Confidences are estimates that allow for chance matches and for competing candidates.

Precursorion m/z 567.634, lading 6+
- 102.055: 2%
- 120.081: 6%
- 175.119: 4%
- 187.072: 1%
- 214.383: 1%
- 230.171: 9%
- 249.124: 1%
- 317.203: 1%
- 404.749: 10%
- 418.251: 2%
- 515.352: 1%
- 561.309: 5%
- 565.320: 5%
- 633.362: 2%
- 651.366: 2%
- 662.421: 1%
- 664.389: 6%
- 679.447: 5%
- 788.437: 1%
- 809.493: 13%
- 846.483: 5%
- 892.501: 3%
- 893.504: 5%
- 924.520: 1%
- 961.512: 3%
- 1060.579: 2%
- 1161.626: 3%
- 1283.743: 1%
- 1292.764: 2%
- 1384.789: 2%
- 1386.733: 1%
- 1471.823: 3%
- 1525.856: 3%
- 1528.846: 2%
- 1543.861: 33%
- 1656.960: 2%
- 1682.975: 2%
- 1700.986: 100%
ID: [TMT6plex]-TTEINFK[TMT6plex]VGEEFEEQTVDGRPC[Carbamidomethyl]K[TMT6plex]
Est. probability: 90%
Could also be: none in contention
Mods: a TMT 6/10/11-plex tag on the N-terminus, a TMT 6/10/11-plex tag on K7, carbamidomethylation on C22 and a TMT 6/10/11-plex tag on K23
Molecular formula: C140[13C]12H241N34[15N]3O48S
Calculated mass: 3399.7589 Da
Protein match: Cellular retinoic acid-binding protein 2 (CRABP2, P29373)
Species: Homo sapiens
Precursor neutral mass: 3399.760 Da
Residues whose order the peaks leave open: T1-E3, I4-N5, F6-K7, V8-Q15, G19-R20, P21-K23
Identified fragments: [(230.17, "whole tag"), (120.08, "imm F"), (561.31, "b(3)"), (846.48, "y(5)"), (961.51, "y(6)"), (1161.63, "y(8)"), (633.36, "y(3)"), (1292.76, "b(7)"), (1060.58, "y(7)"), (102.06, "imm E"), (788.44, "b(5)")]

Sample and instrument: The sample is from Homo sapiens. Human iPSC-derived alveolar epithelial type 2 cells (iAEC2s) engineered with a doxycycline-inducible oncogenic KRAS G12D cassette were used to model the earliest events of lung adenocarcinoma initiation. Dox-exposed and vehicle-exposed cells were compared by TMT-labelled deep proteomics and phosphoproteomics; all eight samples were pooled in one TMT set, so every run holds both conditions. Sample conditions: strain: iPSC line with NKX2-1 GFP and SFTPC tdTomato reporters; material: iPSC-derived alveolar epithelial type 2 cells; genotype: doxycycline-inducible KRAS G12D in AAVS1; extract: whole proteome; tmt mix: doxycycline vs vehicle. Digest: trypsin. Which instrument? Q Exactive HF-X. Where isotope peaks gave a fragment's charge, it was converted to its singly charged m/z.